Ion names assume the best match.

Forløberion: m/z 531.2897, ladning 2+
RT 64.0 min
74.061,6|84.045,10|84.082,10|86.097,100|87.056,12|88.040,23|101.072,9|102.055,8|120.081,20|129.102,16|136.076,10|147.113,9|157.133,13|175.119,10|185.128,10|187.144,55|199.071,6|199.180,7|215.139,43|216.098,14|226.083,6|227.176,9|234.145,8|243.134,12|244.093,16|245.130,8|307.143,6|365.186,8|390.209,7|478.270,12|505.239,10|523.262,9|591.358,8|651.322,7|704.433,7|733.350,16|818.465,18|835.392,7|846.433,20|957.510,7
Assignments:
147.113 → y(1) +K
234.145 → y(2) +S
365.186 → y(3) +M
478.270 → y(4) +L
591.358 → y(5) +I
704.433 → y(6) +L
244.093 → b(2) +NE
129.102 → y(1)-H2O
226.083 → b(2)-H2O
87.056 → a(1)
216.098 → a(2)
84.045 → imm(E-H2O)
84.082 → imm(K-NH3)
86.097 → imm(L/I)
102.055 → imm(E)
Best candidate: NENLILMSK (99%)
Mods: none | Elemental formula: C45H80N12O15S | Mass error: +5.8 ppm | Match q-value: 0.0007 | From protein: C-type lectin (WBGene00305223, A0A8R1Z6E8) | Location: 629-637 | Protein's organism: Pristionchus pacificus | Observed mass: 1060.565 Da | Order taken from the database: N1-E2

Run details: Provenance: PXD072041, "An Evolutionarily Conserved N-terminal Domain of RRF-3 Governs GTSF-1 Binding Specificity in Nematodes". Species listed for the study: Caenorhabditis briggsae and Pristionchus pacificus. The study tests whether the nematode GTSF-1 binds the RNA-dependent RNA polymerase RRF-3, rather than PIWI, across nematode species, and maps the binding domain. Immunoprecipitation with mass spectrometry of GTSF-1 from gravid adult lysates of C. briggsae and P. pacificus was compared with rabbit IgG control pull-downs or gtsf-1 deletion animals, with 4 biological replicates. Gravid adult lysate immunoprecipitation; short SDS-PAGE run, in-gel trypsin digestion, StageTip desalting; nano-LC C18 94 min gradient on Q Exactive Plus, top 10 data-dependent acquisition, label-free quantification with MaxQuant. Conditions of this sample: material: whole animals (gravid adults); genotype: wild type; treatment: IgG control (rabbit IgG); time: adult; extract: immunoprecipitation. Protease for the digest: trypsin. The fragmentation method was HCD, and the measurements were made on Q Exactive Plus.